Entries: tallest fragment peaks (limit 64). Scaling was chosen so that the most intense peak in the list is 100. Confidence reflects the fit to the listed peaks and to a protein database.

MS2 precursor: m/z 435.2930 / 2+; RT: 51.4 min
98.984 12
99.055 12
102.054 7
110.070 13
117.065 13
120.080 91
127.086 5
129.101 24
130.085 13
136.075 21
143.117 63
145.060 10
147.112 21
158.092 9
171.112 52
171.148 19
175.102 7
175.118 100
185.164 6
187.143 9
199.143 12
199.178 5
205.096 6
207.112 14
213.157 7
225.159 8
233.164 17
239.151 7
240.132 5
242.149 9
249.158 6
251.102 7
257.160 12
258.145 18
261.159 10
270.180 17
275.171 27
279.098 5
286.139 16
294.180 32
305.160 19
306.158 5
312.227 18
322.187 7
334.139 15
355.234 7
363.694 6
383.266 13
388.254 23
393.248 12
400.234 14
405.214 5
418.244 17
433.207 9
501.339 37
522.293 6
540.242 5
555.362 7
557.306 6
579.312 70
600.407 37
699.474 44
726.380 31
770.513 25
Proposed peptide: VAVVLIQK (very strong)
Formula: C41H76N10O10 | Intensity explained: 38% | Cleavages seen: 7 of 7 | Protein: Trafficking protein particle complex subunit 11 (TRAPPC11, Q7Z392) | Taxon: Homo sapiens | Measured neutral mass: 868.571 Da | Order taken from the database: none
Fragment ions: 129.101 (y1-H2O), 130.085 (y1-NH3), 143.117 (a2), 147.112 (y1), 171.112 (b2), 257.160 (y2-H2O), 258.145 (y2-NH3), 270.180 (b3), 275.171 (y2), 312.227 (int(VVL)), 355.234 (int(LIQ)), 383.266 (int(AVVL)), 388.254 (y3), 501.339 (y4), 600.407 (y5), 699.474 (y6), 770.513 (y7)
Looks chimeric with: GSFGEVFK, charge 2, m/z 435.72; its peaks: 145.060 (b2), 294.180 (y2), 393.248 (y3), 522.293 (y4), 579.312 (y5), 726.380 (y6)

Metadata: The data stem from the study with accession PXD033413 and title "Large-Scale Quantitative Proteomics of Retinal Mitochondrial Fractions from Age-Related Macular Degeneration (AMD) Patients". Sample organism: Homo sapiens. Sample details: material: retinal pigment epithelium, organelle-enriched fraction; clinical group: no AMD (Minnesota Grading System stage 1). The protease used was trypsin. These spectra were measured on Orbitrap Fusion Lumos.